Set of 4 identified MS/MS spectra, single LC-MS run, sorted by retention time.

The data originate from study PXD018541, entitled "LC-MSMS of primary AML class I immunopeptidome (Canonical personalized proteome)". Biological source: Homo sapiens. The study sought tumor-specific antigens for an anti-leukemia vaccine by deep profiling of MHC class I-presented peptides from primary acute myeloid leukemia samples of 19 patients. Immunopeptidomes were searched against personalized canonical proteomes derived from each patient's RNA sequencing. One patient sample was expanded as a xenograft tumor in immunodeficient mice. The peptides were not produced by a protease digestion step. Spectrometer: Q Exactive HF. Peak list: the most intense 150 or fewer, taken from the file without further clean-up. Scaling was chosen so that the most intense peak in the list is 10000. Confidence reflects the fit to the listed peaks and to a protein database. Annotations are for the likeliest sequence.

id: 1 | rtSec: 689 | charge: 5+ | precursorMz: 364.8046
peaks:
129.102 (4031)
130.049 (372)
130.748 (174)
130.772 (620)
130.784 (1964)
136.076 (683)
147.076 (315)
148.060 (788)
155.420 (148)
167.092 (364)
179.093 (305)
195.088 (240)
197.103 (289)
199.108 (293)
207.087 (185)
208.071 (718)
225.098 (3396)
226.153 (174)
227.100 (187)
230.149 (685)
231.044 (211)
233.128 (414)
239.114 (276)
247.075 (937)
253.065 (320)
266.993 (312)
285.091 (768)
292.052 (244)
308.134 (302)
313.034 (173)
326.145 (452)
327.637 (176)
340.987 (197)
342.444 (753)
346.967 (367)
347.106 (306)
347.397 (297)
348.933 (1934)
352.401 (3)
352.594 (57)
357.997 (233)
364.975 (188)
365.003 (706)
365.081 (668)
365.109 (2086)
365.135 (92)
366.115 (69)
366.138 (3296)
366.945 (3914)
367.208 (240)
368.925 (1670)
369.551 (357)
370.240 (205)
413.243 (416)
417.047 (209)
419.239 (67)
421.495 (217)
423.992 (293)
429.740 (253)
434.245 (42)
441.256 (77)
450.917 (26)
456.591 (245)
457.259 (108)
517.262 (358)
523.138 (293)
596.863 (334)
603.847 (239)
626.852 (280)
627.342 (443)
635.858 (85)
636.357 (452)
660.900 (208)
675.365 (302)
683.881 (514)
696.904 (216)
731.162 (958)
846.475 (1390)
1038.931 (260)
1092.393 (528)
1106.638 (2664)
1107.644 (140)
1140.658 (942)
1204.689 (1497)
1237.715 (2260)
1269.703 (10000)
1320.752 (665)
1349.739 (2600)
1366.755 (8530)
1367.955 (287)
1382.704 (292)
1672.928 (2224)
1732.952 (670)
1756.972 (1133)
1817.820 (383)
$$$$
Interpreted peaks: y1 at 148.06; y9 at 1106.64; y9^3+ at 369.55; y10 at 1269.70; y11 at 1366.76; y11^2+ at 683.88; y14 at 1732.95; y14^5+ at 347.40; b2 at 225.10; b3 at 326.15; b14 at 1672.93; y1-H2O at 130.05; y11-NH3 at 1349.74; y11-NH3^2+ at 675.37; b2-H2O at 207.09; b3-H2O at 308.13; a2 at 197.10; int KP at 226.15; int TK at 230.15; int HT at 239.11; int HTK at 367.21; int YVR at 419.24; imm. Y at 136.08; y9 isotope at 1107.64
Possible identities:
1) SHTKPYVRSKGRKFE	0.99

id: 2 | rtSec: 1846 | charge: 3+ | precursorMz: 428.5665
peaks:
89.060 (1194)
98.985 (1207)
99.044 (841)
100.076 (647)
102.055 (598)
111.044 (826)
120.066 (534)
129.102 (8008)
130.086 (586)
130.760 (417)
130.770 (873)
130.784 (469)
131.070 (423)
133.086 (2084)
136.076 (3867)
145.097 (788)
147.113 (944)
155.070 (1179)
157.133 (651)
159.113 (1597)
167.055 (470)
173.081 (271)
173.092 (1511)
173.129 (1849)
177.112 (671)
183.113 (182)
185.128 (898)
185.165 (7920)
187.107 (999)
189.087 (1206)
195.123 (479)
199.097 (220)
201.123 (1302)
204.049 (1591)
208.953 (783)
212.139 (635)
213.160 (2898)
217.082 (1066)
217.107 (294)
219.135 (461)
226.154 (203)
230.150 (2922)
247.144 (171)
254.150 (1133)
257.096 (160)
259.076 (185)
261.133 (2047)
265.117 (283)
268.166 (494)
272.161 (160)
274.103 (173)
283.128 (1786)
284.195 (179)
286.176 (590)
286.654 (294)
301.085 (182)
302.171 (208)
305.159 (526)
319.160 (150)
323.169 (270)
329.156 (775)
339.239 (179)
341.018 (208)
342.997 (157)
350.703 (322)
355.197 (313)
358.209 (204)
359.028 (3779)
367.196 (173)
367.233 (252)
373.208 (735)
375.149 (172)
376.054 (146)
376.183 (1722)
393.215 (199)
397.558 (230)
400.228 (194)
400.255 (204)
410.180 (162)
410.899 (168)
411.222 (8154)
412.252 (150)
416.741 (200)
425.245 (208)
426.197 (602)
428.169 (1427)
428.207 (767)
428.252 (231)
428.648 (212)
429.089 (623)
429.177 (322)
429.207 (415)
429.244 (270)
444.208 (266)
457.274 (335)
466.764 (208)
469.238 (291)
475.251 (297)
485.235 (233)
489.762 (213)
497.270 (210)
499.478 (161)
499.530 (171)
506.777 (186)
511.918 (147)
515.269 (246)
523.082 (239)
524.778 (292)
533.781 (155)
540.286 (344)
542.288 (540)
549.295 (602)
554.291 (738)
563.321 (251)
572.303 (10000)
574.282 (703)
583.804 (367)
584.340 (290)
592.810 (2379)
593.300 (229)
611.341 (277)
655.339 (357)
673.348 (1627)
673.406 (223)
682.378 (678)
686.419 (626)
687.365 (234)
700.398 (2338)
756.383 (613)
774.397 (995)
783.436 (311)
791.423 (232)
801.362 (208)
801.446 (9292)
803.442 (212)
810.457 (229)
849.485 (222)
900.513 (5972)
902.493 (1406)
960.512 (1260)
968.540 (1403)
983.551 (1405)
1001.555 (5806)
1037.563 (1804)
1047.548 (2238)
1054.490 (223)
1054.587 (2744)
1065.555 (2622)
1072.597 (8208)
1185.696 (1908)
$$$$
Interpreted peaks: y1 at 120.07; y2 at 283.13; y3 at 411.22; y5 at 611.34; y6 at 682.38; y7 at 810.46; y9 at 968.54; y10^2+ at 549.30; y11^2+ at 592.81; b2 at 187.11; b7 at 673.35; b10 at 1001.56; y1-H2O at 102.06; y2-H2O at 265.12; y3-H2O at 393.22; y10-H2O^2+ at 540.29; y11-H2O^2+ at 583.80; b7-H2O at 655.34; b10-H2O at 983.55; a2 at 159.11; int AVT-H2O at 254.15; int AVT at 272.16; int SEG at 274.10; int GTKA at 358.21; int SEGT at 375.15; int TKAV at 400.26; imm. Y at 136.08
Possible identities:
1) VSEGTKAVTKYT	0.95

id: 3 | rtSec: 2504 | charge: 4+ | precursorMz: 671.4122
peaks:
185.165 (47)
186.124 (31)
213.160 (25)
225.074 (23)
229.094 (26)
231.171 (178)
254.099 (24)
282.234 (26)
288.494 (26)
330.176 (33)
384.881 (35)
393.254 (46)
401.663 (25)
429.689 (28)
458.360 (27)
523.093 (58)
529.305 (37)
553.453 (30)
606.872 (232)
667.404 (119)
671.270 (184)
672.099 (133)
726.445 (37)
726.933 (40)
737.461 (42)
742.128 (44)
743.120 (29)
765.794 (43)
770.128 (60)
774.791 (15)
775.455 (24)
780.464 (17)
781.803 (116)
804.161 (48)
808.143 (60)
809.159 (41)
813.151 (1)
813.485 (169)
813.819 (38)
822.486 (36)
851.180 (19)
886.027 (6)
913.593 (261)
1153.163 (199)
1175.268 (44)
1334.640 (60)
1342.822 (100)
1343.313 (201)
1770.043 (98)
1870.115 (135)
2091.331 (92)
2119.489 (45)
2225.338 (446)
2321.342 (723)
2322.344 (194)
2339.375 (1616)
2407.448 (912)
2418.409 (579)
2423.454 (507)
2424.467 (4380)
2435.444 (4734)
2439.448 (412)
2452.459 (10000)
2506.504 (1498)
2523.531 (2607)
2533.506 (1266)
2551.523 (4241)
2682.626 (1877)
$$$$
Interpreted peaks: y2 at 231.17; y15 at 1770.04; b4 at 330.18; b6 at 529.31; b8^2+ at 393.25; b9 at 913.59; b17 at 1870.12; b20 at 2225.34; b21 at 2339.38; b21^3+ at 780.46; b22 at 2452.46; b23 at 2551.52; b23^3+ at 851.18; y2-H2O at 213.16; b21-H2O at 2321.34; b22-NH3 at 2435.44; b23-H2O at 2533.51; a22 at 2424.47; a23 at 2523.53; prec at 2682.63; int GK at 186.12; int NN at 229.09; b21-H2O isotope at 2322.34
Possible identities:
1) SGGKAKKKKWSKGKVRDKLNNLVL	0.90

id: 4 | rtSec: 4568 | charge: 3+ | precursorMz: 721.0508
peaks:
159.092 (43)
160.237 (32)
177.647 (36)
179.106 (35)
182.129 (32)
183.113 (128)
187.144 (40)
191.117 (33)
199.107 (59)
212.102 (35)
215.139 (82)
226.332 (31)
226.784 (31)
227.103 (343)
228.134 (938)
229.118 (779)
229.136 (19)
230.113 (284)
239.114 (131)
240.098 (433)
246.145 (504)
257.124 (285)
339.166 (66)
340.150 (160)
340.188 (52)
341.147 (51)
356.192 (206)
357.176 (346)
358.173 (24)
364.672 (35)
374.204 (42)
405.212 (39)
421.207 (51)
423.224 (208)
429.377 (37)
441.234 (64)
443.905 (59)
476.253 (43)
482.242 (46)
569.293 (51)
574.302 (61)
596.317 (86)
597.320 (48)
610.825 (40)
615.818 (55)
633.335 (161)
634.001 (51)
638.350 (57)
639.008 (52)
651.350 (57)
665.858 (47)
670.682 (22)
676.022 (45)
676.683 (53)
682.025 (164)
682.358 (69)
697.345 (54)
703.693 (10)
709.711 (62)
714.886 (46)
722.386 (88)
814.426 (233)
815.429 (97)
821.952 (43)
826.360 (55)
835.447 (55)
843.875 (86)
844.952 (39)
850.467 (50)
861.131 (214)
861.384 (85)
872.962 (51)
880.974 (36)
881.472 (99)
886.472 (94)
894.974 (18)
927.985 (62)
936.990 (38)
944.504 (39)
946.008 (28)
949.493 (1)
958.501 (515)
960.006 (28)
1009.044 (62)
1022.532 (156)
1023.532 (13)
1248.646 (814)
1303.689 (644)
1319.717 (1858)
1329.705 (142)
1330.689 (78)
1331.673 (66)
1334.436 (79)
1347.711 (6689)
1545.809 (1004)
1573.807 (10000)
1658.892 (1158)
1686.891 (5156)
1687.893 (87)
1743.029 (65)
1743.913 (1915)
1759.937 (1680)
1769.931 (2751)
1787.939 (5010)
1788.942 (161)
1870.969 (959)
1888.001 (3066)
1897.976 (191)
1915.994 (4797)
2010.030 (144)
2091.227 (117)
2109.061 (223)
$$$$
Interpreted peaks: y2 at 246.15; y3 at 374.20; y7 at 814.43; b8^2+ at 482.24; b10^2+ at 574.30; b11 at 1248.65; b12 at 1347.71; b14 at 1573.81; b15 at 1686.89; b16 at 1787.94; b17 at 1915.99; b17^2+ at 958.50; b18^2+ at 1022.53; y2-H2O at 228.13; y2-NH3 at 229.12; y3-H2O at 356.19; y3-NH3 at 357.18; b11-H2O^2+ at 615.82; b12-H2O at 1329.71; b12-NH3 at 1330.69; b16-H2O at 1769.93; b17-H2O at 1897.98; b17-H2O^2+ at 949.49; a12 at 1319.72; a14 at 1545.81; a15 at 1658.89; a16 at 1759.94; a17 at 1888.00; int LT-CO at 187.14; int PE-CO at 199.11; int TQ-H2O at 212.10; int LT at 215.14; int PE at 227.10; int TQ at 230.11; int QQ at 257.12; int PEL at 340.19; int TQQ at 358.17; int PELT at 441.23; int PELTQ at 569.29; y2-H2O isotope at 229.14; y7 isotope at 815.43; b15 isotope at 1687.89; b16 isotope at 1788.94
Possible identities:
1) SRGSQQYRALTVPELTQQV	0.90